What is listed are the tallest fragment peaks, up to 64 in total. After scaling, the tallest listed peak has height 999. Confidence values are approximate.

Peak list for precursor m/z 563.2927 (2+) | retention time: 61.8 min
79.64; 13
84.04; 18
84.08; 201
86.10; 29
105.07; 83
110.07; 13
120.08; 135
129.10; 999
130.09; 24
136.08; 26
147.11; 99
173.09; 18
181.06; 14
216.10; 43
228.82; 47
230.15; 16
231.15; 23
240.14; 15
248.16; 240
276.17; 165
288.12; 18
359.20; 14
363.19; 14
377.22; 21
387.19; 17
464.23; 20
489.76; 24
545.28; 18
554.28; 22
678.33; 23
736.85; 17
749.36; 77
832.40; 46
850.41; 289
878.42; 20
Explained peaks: y1 +K 147.11, y2 +T 248.16, y3 +D 363.19, y4 +T 464.23, y6 +DV 678.33, y7 +A 749.36, y8 +T 850.41, y9++ +K 489.76, b2 +FK 276.17, b3 +T 377.22, b8 878.42, y1-H2O 129.10, y1-NH3 130.09, y2-H2O 230.15, y8-H2O 832.40, b3-H2O 359.20, b5-H2O 545.28, precursor-H2O++ 554.28, int(TA) 173.09, int(TAD) 288.12, int(TADV) 387.19, imm(K-NH3) 84.08, imm(F) 120.08
Candidate sequences:
#1 FKTADVTDTK	0.99
Chemical formula: C49H80N12O18
Theoretical neutral mass: 1124.5714 Da
Cleavages seen: 8 of 9
Precursor neutral mass: 1124.571 Da
Order not shown by the fragments: D5-V6

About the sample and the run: The sample material stems from Caenorhabditis elegans. Protease used: trypsin. Instrument = Q Exactive HF; fragmentation = HCD.